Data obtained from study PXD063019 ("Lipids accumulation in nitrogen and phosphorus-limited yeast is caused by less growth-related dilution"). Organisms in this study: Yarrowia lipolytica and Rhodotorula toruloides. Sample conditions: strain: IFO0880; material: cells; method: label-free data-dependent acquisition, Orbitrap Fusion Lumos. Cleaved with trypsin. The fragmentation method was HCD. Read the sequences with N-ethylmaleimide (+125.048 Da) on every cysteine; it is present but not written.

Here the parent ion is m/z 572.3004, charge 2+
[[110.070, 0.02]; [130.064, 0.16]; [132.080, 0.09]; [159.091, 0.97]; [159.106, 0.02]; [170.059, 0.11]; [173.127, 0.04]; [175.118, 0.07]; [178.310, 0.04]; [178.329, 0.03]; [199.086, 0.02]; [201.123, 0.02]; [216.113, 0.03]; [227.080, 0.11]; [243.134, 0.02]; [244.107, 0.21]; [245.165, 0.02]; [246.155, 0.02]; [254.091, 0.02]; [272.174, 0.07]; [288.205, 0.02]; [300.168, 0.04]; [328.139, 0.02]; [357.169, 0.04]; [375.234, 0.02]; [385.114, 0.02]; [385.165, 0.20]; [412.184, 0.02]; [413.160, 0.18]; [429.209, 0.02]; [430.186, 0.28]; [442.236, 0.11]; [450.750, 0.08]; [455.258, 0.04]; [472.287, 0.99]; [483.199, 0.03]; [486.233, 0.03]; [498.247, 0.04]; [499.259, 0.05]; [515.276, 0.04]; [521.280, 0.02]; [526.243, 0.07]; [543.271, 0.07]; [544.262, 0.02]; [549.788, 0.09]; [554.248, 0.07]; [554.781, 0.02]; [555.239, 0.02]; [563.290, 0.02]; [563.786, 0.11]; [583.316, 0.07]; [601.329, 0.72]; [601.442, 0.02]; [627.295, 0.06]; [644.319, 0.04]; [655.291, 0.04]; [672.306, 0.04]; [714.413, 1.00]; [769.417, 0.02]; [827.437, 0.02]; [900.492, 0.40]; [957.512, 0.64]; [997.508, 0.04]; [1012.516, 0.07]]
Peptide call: WGWLEPSLR
Estimated probability: 99%
Modified residues: none; Chemical formula: C55H78N14O13; Explained intensity: 77%; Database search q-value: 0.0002; Order taken from the database: none
Marked peaks: 159.091 -> imm(W) | 173.127 -> internal SL-CO | 175.118 -> y_1 | 201.123 -> internal SL | 216.113 -> a_2 | 243.134 -> internal LE | 244.107 -> b_2 | 272.174 -> internal WL-CO | 288.205 -> y_2 | 300.168 -> internal WL | 375.234 -> y_3 | 429.209 -> internal WLE | 430.186 -> b_3 | 442.236 -> y_7-NH3++ | 450.750 -> y_7++ | 455.258 -> y_4-NH3 | 472.287 -> y_4 | 486.233 -> internal GWLE | 515.276 -> a_4 | 543.271 -> b_4 | 563.290 -> precursor-H2O++ | 563.786 -> precursor-NH3++ | 583.316 -> y_5-H2O | 601.329 -> y_5 | 644.319 -> a_5 | 672.306 -> b_5 | 714.413 -> y_6 | 900.492 -> y_7 | 957.512 -> y_8